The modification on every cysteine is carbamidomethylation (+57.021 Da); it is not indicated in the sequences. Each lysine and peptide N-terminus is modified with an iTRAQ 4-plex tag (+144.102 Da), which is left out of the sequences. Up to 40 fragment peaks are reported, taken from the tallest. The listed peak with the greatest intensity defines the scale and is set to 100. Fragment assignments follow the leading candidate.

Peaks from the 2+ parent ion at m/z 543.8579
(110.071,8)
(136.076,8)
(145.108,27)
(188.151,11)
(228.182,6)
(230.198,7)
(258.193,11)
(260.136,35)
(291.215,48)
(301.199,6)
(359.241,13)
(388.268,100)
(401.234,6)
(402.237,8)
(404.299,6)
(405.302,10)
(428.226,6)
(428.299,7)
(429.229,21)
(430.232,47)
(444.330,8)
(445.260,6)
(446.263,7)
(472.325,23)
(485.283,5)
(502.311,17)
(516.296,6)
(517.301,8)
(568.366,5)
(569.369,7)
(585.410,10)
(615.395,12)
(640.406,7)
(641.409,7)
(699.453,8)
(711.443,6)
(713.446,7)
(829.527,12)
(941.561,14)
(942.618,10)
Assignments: 388.268: y2, 291.215: y1, 145.108: intact tag, 472.325: b3, 502.311: y3, 359.241: b2, 829.527: y6, 615.395: y4, 258.193: b1, 585.410: b4, 699.453: b5, 444.330: a3, 230.198: a1, 485.283: y3-NH3
Call: LTLLNPK
Est. probability: 99%
Modifications: only the fixed ones
Elemental formula: C45[13C]6H91N11[15N]2O12
Calculated monoisotopic mass: 1085.7052 Da
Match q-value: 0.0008
Organism: Mus musculus
Measured neutral mass: 1085.701 Da
Stretches of unproven order: none

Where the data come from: Species of origin: Mus musculus. Conditions of this sample: material: sperm; itraq mix: Cmtm4 knockout and wild type. Digested with trypsin. The mass spectrometer was Q Exactive.